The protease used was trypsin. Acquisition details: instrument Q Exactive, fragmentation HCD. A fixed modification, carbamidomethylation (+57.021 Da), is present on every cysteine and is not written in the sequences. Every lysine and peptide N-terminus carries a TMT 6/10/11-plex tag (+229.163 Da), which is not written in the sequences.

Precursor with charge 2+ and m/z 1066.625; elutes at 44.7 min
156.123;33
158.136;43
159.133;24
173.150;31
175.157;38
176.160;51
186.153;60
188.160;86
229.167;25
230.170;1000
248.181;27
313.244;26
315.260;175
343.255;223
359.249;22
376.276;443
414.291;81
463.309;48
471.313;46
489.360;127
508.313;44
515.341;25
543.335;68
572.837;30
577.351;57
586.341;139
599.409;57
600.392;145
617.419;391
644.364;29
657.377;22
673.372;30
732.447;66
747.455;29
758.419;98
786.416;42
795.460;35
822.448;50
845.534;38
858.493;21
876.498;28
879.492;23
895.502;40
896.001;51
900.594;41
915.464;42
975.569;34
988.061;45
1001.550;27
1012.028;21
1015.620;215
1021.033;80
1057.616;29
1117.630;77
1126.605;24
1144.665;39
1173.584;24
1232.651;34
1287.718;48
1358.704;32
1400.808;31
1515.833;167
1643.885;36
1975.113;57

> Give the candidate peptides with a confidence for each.
IAEKDEEIEQLK
Estimated probability: 99%

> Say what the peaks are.
ion	m/z
y1	376.276
y2	489.360
y3	617.419
y7	1117.630
y8	1232.651
y9(2+)	795.460
y11(2+)	895.502
b1	343.255
b2	414.291
b3	543.335
b4	900.594
b5	1015.620
b6	1144.665
b6(2+)	572.837
b9	1515.833
b9(2+)	758.419
b10	1643.885
b10(2+)	822.448
y1-NH3	359.249
y3-H2O	599.409
y3-NH3	600.392
a1	315.260
a3	515.341
precursor-H2O(2+)	1057.616
internal-AEKD	673.372
cleaved tag	230.170
y11(2+) M+1	896.001

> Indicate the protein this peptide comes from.
Myosin-3 (Myh3, P13541), residues 1577 to 1588.